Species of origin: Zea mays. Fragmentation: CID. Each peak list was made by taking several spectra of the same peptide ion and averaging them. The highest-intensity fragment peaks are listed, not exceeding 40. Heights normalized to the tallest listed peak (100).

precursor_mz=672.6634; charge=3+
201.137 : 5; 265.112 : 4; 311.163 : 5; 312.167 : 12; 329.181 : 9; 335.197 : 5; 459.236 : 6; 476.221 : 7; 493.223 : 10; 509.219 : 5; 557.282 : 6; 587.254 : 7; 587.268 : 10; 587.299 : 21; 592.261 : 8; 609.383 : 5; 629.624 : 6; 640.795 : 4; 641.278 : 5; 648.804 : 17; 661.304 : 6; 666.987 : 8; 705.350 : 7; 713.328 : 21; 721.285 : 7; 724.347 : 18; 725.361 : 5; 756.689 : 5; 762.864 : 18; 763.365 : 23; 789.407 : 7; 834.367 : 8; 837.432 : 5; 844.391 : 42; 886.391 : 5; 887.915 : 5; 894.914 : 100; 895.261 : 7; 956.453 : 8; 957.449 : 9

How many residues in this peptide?
Peptide length = 16 residues.

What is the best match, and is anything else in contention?
#1 NITYVELC[Carbamidomethyl]DAIHQHFR (prob. 99%)

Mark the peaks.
[(459.236, "y3"), (587.299, "y4"), (724.347, "y5"), (837.432, "y6"), (592.261, "y9(2+)"), (648.804, "y10(2+)"), (713.328, "y11(2+)"), (762.864, "y12(2+)"), (844.391, "y13(2+)"), (894.914, "y14(2+)"), (329.181, "b3"), (886.391, "y14-17(2+)"), (311.163, "b3-18"), (666.987, "precursor-17(3+)"), (265.112, "internal TY"), (493.223, "internal TYVE"), (725.361, "y5 iso1"), (763.365, "y12(2+) iso1")]

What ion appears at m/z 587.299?
That peak, m/z 587.299, is y4: the last 4 residues (QHFR), charge 1+.